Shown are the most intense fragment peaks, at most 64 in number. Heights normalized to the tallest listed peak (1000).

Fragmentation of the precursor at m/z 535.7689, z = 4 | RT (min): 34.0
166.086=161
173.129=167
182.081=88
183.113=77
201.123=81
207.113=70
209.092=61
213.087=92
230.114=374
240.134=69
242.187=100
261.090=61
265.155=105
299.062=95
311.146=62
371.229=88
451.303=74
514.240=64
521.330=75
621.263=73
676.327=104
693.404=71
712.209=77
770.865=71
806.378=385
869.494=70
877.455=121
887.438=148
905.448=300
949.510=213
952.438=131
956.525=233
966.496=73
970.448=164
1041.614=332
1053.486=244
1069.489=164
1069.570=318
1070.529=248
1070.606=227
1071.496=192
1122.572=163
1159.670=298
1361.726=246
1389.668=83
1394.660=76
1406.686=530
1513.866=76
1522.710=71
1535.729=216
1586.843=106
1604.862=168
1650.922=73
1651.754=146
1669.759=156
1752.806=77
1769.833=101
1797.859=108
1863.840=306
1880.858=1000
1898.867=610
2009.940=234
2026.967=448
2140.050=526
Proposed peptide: LKESFEGMKMRSTKQEPN (confidence 90%)
Theoretical neutral mass: 2139.0453 Da | Precursor mass error: +0.6 ppm | Matched intensity: 41% | Bond coverage: 6 of 17 | Source protein: Transmembrane protein 87A (TMEM87A, Q8NBN3) | Position in protein: 488-505 | Precursor neutral mass: 2139.046 Da | Stretches of unproven order: S4-F5, G7-E16, P17-N18
Annotation: 213.09 y2-NH3+, 230.11 y2+, 242.19 b2+, 371.23 b3+, 676.33 y17+++, 1070.53 precursor++, 1389.67 y12-NH3+, 1406.69 y12+, 1535.73 y13+, 1752.81 y15-NH3+, 1769.83 y15+, 1880.86 y16-H2O+, 1898.87 y16+, 2009.94 y17-NH3+, 2026.97 y17+, 2140.05 precursor+

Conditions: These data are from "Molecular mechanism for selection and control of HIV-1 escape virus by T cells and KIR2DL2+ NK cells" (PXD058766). Species in the dataset: Homo sapiens and Human immunodeficiency virus 1. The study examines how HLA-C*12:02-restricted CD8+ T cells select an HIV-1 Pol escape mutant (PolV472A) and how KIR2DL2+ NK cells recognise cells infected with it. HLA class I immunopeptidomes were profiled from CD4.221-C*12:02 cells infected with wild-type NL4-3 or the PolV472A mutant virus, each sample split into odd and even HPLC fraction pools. Sample details: strain: CD4.221-C*12:02; material: B lymphoblastoid cells; treatment: HIV-1 NL4-3 PolV472A infection; genotype: virus Pol V472A mutant; time: 3 days post infection; extract: HLA class I peptides (W6/32 immunoprecipitation); fraction: odd fraction pool. Prep note: protease digestion skipped. Source instrument: Q Exactive HF.